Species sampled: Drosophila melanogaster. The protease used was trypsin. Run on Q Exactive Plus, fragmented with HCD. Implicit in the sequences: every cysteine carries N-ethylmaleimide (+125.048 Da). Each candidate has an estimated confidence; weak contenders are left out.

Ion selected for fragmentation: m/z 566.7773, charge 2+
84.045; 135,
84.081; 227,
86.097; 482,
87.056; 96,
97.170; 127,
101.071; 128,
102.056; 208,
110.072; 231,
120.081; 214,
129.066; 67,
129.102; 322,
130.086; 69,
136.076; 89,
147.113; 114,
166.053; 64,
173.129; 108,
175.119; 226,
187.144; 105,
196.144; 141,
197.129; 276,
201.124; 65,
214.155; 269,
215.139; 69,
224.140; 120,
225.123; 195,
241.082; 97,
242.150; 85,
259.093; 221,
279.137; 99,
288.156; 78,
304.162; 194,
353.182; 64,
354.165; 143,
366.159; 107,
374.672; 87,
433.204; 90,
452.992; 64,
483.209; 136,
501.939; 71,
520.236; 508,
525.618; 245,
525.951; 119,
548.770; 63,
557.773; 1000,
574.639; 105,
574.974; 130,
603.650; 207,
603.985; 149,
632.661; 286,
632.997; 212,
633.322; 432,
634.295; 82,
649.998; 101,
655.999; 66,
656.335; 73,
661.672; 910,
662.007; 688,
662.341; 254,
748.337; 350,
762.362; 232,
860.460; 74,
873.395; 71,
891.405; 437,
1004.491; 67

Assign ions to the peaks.
557.77	p-H2O++
520.24	y4+
86.10	imm L/I
891.41	y7+
633.32	y5+
214.16	a2+
762.36	y6+
175.12	y1+
102.06	imm E
225.12	b2-NH3+
304.16	y2+
354.17	b3-NH3+
483.21	b4-NH3+
84.05	imm E-H2O
101.07	a1+
224.14	b2-H2O+
433.20	y3+
242.15	b2+
873.40	y7-H2O+
1004.49	y8+
353.18	b3-H2O+

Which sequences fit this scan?
- QLEEISEER, very strong, 99%

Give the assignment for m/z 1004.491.
Ion: y8+. m/z: 1004.491. Corresponds to the last 8 residues (LEEISEER), charge 1+.